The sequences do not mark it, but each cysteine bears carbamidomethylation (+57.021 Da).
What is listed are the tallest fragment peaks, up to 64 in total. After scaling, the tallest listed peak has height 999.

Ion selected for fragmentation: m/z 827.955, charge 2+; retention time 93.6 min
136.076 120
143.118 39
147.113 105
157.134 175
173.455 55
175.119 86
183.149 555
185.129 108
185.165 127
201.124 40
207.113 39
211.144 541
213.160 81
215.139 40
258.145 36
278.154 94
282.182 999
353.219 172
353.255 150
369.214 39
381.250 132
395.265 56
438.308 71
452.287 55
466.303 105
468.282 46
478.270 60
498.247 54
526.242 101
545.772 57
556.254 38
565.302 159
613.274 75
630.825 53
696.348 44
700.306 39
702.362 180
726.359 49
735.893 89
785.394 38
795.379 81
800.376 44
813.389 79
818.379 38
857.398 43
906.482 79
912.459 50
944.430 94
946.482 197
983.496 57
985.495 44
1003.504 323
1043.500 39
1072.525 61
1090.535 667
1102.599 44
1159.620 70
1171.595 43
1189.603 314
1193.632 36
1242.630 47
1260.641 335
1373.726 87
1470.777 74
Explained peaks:
  147.113 y1 +K
  278.154 y2 +M
  478.270 y4 +SL
  565.302 y5 +S
  702.362 y6 +H
  946.482 y8 +PF
  1003.504 y9 +G
  1090.535 y10 +S
  545.772 y10 2+
  1189.603 y11 +V
  1260.641 y12 +A
  630.825 y12 2+
  1373.726 y13 +L
  1470.777 y14 +P
  735.893 y14 2+
  185.129 b2 +AL
  282.182 b3 +P
  395.265 b4 +L
  466.303 b5 +A
  985.495 y9-H2O
  1072.525 y10-H2O
  1171.595 y11-H2O
  1242.630 y12-H2O
  1159.620 b12-H2O
  157.134 a2
  438.308 a5
  183.149 LP-CO internal
  201.124 SL internal
  211.144 LP internal
  258.145 AVS internal
  381.250 PLAV internal
  468.282 PLAVS internal
  556.254 PFHSS internal
Proposed sequence: ALPLAVSGPFHSSLMK
Chance of being right: 70%
Lower-ranked matches: AIPLAVSGPFHSSLMK (confidence 25%)
The I/L forms fit the peaks equally well.
Precursor neutral mass: 1653.895 Da

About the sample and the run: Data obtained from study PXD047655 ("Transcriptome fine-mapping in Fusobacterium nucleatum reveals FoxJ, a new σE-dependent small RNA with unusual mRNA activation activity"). Organism(s): Fusobacterium nucleatum subsp. nucleatum ATCC 23726. Sample conditions: strain: ATCC 23726; material: cells; genome: NZ_CP028109.1. The sample was digested using trypsin. For these measurements the instrument was Orbitrap Fusion and fragmentation was done by HCD.